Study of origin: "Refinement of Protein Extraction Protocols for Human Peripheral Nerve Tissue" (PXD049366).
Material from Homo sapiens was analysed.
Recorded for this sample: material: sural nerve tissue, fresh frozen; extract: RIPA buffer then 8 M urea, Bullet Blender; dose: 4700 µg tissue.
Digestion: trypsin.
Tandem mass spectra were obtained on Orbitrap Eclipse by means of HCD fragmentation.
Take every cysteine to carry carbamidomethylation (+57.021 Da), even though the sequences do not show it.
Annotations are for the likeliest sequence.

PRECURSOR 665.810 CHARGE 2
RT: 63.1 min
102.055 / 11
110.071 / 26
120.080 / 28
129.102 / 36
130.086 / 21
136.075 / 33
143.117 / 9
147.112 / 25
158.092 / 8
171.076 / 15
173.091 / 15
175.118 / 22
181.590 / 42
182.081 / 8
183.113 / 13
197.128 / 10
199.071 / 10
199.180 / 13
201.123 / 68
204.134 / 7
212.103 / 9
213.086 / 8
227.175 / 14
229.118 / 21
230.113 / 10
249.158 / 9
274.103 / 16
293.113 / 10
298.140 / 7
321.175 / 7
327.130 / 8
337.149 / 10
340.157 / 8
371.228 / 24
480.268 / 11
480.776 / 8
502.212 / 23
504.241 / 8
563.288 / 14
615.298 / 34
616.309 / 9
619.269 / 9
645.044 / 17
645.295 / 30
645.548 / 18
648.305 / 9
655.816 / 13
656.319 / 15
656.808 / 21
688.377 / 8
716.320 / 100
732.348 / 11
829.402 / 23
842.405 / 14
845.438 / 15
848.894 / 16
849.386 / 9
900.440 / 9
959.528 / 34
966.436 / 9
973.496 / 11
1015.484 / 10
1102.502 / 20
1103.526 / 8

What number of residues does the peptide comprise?
12 amino acid residues.

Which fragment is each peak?
- 102.055: Imm-E
- 129.102: y1-H2O
- 130.086: y1-NH3
- 147.112: y1
- 201.123: a2
- 229.118: b2
- 274.103: int SDA
- 298.140: b3-H2O
- 327.130: int PDN
- 502.212: b5
- 504.241: y4
- 615.298: b6
- 619.269: y5
- 656.808: precursor-H2O++
- 716.320: y6
- 829.402: y7
- 900.440: y8
- 1102.502: y10

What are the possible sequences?
DLSDALPDNENK
Certainty: firm

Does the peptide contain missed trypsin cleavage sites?
None were missed.